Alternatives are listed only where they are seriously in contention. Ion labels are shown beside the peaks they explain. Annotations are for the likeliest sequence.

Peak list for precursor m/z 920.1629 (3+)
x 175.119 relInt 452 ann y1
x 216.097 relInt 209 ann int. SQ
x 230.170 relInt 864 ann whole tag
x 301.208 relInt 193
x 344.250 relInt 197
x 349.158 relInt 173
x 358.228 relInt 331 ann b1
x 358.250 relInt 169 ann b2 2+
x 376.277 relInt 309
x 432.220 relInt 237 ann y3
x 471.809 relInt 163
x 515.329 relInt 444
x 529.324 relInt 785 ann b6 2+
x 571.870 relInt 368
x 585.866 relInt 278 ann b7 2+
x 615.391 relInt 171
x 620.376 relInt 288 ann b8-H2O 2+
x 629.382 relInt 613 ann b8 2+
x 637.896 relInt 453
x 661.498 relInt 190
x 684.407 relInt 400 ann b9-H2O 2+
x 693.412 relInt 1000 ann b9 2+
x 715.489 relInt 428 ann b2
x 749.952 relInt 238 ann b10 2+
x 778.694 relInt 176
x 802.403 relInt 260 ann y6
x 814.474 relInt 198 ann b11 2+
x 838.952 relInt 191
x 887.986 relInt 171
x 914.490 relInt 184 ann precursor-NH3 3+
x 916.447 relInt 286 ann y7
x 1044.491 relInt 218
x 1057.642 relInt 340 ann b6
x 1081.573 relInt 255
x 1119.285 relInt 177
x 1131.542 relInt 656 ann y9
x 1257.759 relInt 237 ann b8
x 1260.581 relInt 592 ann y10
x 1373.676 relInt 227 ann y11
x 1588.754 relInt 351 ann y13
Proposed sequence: (tmt)-QK(tmt)PSASLSQLESQNQELQER [99%]
Mods: a TMT 6/10/11-plex tag on the N-terminus and a TMT 6/10/11-plex tag on K2
Calculated monoisotopic mass: 2757.4663 Da
Precursor mass error: +0.2 ppm
Bond coverage: 12 of 19
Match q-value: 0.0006
Protein match: Cingulin (CGN, A7YH32)
Observed mass: 2757.467 Da
Peptide ends: one end was not made by the enzyme

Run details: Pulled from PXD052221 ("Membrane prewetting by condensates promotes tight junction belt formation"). Organism of origin: Canis lupus familiaris. The digestion used trypsin. The mass spectrometer used for acquisition was Orbitrap Fusion Lumos.